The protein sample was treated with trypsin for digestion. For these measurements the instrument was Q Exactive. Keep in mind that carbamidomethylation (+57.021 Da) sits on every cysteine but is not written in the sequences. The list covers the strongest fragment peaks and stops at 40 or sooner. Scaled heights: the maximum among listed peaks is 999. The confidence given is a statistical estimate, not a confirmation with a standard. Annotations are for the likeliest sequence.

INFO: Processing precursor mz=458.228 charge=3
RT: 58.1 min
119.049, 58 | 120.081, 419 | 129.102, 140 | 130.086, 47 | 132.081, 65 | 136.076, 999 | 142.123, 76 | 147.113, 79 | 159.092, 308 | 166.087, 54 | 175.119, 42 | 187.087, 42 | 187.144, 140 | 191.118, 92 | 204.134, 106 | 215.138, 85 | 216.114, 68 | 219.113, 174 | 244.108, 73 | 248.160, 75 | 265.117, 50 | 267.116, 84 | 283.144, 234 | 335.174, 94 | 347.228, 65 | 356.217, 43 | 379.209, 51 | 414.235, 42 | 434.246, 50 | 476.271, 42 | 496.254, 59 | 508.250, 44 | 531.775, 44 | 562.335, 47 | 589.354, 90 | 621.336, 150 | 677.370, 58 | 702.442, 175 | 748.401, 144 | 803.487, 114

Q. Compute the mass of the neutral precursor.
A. Take the m/z, subtract 1.00728, multiply what remains by 3, and you get 1371.662 Da.

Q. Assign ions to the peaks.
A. 147.113 [y1], 204.134 [y2], 335.174 [y3], 434.246 [y4], 562.335 [y5], 677.370 [y6], 748.401 [y7], 496.254 [y9++], 531.775 [y10++], 129.102 [y1-H2O], 130.086 [y1-NH3], 283.144 [a2], 191.118 [internal FA-CO], 216.114 [internal GW-CO], 219.113 [internal FA], 244.108 [internal GW], 414.235 [internal ADKV], 120.081 [imm(F)], 136.076 [imm(Y)], 159.092 [imm(W)]

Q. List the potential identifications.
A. YFAGWADKVMGK [99%]

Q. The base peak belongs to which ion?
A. m/z 136.076 is labelled imm(Y), which refers to the immonium ion of tyrosine.